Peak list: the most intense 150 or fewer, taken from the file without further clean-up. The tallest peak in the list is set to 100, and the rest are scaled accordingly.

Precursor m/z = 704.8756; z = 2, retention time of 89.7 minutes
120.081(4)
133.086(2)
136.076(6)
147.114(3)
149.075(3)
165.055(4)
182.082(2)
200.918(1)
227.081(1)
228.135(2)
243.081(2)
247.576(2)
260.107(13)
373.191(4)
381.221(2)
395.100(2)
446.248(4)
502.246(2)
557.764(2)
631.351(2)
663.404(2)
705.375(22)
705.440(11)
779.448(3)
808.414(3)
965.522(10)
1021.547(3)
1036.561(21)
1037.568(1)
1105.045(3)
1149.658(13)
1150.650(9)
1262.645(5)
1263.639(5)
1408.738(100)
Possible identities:
- MQIAWSREFLK, 99%
Theoretical neutral mass: 1407.7333 Da
Precursor error: +2.4 ppm
Backbone bonds with an ion: 5 of 10
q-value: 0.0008
Protein match: Plasminogen receptor (KT) (PLGRKT, Q9HBL7)
Protein positions: 45-55
Species: Homo sapiens
Neutral mass: 1407.737 Da
Identified fragments: 120.08 is imm. F; 147.11 is y1; 243.08 is b2-NH3; 260.11 is b2; 373.19 is b3; 381.22 is y6-H2O^2+; 779.45 is y6; 965.52 is y7; 1036.56 is y8; 1037.57 is y8 isotope; 1149.66 is y9; 1262.65 is b10; 1263.64 is b10 isotope; 1408.74 is precursor

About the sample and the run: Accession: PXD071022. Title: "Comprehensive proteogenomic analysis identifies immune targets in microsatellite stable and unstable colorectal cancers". The sample was prepared from Homo sapiens. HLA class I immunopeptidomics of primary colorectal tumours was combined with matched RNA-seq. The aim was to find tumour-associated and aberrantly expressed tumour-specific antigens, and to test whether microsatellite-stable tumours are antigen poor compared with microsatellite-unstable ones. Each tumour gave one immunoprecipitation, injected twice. Sample details: material: primary tumor tissue (colon); clinical group: colorectal adenocarcinoma; extract: HLA class I peptides (W6/32 immunoprecipitation). These peptides were analyzed without prior protease digestion. Acquired on Orbitrap Ascend.